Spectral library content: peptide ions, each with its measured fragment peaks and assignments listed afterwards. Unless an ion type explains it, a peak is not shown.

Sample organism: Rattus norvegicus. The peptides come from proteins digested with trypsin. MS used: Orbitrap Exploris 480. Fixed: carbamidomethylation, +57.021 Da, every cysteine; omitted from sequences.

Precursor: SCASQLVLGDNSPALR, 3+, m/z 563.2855
[143.1179, 1047] = internal LG-CO
[169.0971, 697] = internal PA
[171.1126, 877] = internal LG
[175.1190, 3096] = y(1)
[185.1647, 913] = internal LV-CO
[213.1598, 577] = internal LV
[216.0978, 858] = internal SQ
[248.0699, 1871] = b(2)
[286.1387, 547] = internal LGD
[287.1347, 633] = internal ASQ
[319.1070, 1395] = b(3)
[329.1818, 756] = internal SQL
[359.2406, 562] = y(3)
[388.1286, 598] = b(4)-H2O
[400.2191, 583] = internal ASQL
[456.2928, 4843] = y(4)
[534.1976, 2108] = b(5)
[543.3253, 1938] = y(5)
[619.2856, 610] = a(6)
[647.2816, 3970] = b(6)
[657.3677, 3779] = y(6)
[746.3486, 911] = b(7)
[772.3936, 2378] = y(7)
[829.4156, 10000] = y(8)
[942.5001, 6558] = y(9)
[1041.5670, 679] = y(10)
Confidence: 99%

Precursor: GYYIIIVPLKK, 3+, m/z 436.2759
[129.1023, 2410] = y(1)-H2O
[136.0757, 10000] = imm(Y)
[147.1128, 591] = y(1)
[183.1492, 547] = internal PL-CO
[185.1649, 294] = internal IV-CO
[193.0972, 5610] = a(2)
[197.1285, 176] = internal VP
[199.1805, 1610] = internal II-CO
[211.1442, 631] = internal PL
[213.1599, 146] = internal IV
[221.0921, 667] = b(2)
[227.1754, 1029] = internal II
[242.1863, 289] = internal LK
[249.1598, 3215] = internal YI-CO
[275.2078, 1150] = y(2)
[277.1548, 1345] = internal YI
[299.1393, 114] = internal YY-CO
[310.2126, 158] = internal IVP
[326.2432, 100] = internal IIV
[327.1335, 137] = internal YY
[339.2391, 1128] = internal PLK
[384.1554, 1035] = b(3)
[388.2922, 315] = y(3)
[390.2390, 417] = internal YII
[438.3073, 204] = internal VPLK
[440.2181, 107] = internal YYI
[469.2453, 200] = a(4)
[485.3447, 4975] = y(4)
[497.2395, 815] = b(4)
[582.3290, 229] = a(5)
[584.4130, 1465] = y(5)
[610.3235, 317] = b(5)
[697.4971, 1512] = y(6)
[810.5811, 1929] = y(7)
[923.6655, 155] = y(8)
Confidence: 99%

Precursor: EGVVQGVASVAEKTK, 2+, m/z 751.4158
[129.1022, 3926] = y(1)-H2O
[147.1128, 1076] = y(1)
[171.1128, 619] = internal VA
[187.0713, 4089] = b(2)
[228.1341, 1670] = internal VQ
[248.1605, 897] = y(2)
[258.1448, 1395] = a(3)
[285.1555, 1110] = internal VQG
[286.1397, 7852] = b(3)
[329.1822, 594] = internal AEK
[357.2129, 981] = a(4)
[367.1981, 1257] = b(4)-H2O
[376.2557, 1329] = y(3)
[384.2237, 566] = internal GVVQ
[385.2075, 1191] = b(4)
[505.2993, 999] = y(4)
[513.2686, 536] = b(5)
[550.3090, 1061] = y(11)-H2O^2
[550.8022, 1232] = y(11)-NH3^2
[552.2770, 1018] = b(6)-H2O
[570.2895, 538] = b(6)
[576.3345, 2026] = y(5)
[608.8484, 1339] = y(12)^2
[675.4025, 748] = y(6)
[742.4164, 1261] = precursor-H2O^2
[762.4367, 2219] = y(7)
[833.4731, 5181] = y(8)
[932.5414, 1520] = y(9)
[989.5624, 10000] = y(10)
[1117.6212, 5093] = y(11)
[1216.6891, 2283] = y(12)
Confidence: 99%

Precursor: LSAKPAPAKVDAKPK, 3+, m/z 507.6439
[129.1022, 10000] = y(1)-H2O
[147.1128, 1228] = y(1)
[173.1284, 483] = a(2)
[201.1235, 531] = b(2)
[244.1656, 1890] = y(2)
[254.1500, 257] = b(3)-H2O
[297.1918, 405] = internal AKP
[337.1869, 176] = internal PAPA
[443.2975, 387] = y(4)
[465.2822, 320] = internal PAPAK
[469.9488, 343] = y(14)^3
[558.3250, 823] = y(5)
[568.3465, 482] = b(6)
[657.3938, 917] = y(6)
[736.4358, 483] = b(8)
[785.4894, 416] = y(7)
[953.5790, 1423] = y(9)
[1024.6125, 210] = y(10)
[1121.6678, 1619] = y(11)
[1249.7657, 207] = y(12)
[1277.7584, 213] = b(13)
[1320.7988, 217] = y(13)
[1407.8335, 406] = y(14)
Confidence: 99%